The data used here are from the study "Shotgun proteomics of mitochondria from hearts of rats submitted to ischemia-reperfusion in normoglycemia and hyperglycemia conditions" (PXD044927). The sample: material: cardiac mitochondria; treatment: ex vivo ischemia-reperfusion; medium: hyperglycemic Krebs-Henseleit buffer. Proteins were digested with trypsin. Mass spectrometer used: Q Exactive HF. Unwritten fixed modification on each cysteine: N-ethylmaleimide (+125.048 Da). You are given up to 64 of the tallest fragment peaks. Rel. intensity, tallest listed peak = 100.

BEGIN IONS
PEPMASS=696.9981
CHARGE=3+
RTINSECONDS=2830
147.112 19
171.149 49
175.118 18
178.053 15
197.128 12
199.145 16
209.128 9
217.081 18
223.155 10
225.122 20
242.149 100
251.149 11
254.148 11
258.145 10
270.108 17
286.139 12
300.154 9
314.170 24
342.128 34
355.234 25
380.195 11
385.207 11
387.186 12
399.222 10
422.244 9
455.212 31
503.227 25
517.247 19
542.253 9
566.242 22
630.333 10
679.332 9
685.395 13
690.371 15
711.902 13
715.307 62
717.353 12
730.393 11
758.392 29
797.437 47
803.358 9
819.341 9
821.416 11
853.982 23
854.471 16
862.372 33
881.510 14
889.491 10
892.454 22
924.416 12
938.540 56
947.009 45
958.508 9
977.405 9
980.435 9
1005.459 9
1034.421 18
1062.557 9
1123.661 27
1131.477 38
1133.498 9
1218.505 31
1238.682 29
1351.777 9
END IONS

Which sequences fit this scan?
IQLEHHISPGDFPDCQK [99%]

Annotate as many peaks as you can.
147.112 y1
225.122 b2-NH3
242.149 b2
258.145 y2-NH3
270.108 internal-PGD
355.234 b3
503.227 y3
517.247 internal-LEHH
566.242 y9++
679.332 b12-NH3++
715.307 y5
730.393 a6
758.392 b6
803.358 y13++
862.372 y6
924.416 y15++
958.508 b8
977.405 y7
1034.421 y8
1131.477 y9
1218.505 y10